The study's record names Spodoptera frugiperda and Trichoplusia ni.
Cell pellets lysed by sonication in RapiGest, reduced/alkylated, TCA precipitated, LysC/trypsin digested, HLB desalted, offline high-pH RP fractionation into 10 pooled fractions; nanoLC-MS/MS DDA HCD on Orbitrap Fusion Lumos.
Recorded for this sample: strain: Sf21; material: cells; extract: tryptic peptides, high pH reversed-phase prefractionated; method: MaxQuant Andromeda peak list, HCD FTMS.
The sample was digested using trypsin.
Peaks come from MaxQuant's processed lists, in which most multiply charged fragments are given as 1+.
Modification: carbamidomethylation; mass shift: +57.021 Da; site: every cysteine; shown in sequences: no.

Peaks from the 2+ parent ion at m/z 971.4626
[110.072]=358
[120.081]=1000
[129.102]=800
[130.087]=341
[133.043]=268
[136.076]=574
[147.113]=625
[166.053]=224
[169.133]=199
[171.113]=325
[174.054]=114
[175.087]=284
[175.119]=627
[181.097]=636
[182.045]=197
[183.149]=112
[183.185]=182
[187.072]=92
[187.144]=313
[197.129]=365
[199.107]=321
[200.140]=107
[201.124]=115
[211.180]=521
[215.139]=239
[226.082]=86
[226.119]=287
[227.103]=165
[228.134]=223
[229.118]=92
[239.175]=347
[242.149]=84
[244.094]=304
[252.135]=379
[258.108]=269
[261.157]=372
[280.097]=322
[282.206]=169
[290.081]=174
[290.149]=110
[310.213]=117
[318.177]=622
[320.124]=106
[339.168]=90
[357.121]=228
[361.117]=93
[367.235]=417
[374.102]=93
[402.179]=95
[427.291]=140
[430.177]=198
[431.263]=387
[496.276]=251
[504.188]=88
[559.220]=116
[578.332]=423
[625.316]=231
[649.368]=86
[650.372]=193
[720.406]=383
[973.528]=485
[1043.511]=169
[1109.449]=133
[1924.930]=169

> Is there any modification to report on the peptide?
No.

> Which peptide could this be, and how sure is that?
PTACEYCNIIAAFIGNK
Probability correct: 99%
Runners-up: none found

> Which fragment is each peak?
immonium F 120.081
y1-H2O+ 129.102
y1-NH3+ 130.087
immonium C(cam) 133.043
immonium Y 136.076
y1+ 147.113
a2+ 171.113
b2-H2O+ 181.097
b2+ 199.107
a3+ 242.149
b3-H2O+ 252.135
y2+ 261.157
internal-AAF 290.149
y3+ 318.177
internal-ACE 361.117
a4+ 402.179
b4+ 430.177
y4+ 431.263
b5+ 559.220
y5+ 578.332
y6+ 649.368
y7+ 720.406
b9+ 1109.449

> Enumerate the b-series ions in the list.
b2, b4, b5 and b9.

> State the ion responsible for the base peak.
The peak at m/z 120.081 comes from immonium F, that is, the immonium ion of phenylalanine.

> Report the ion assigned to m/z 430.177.
mz=430.177; ion=b4+; description=the first 4 residues (PTAC), charge 1+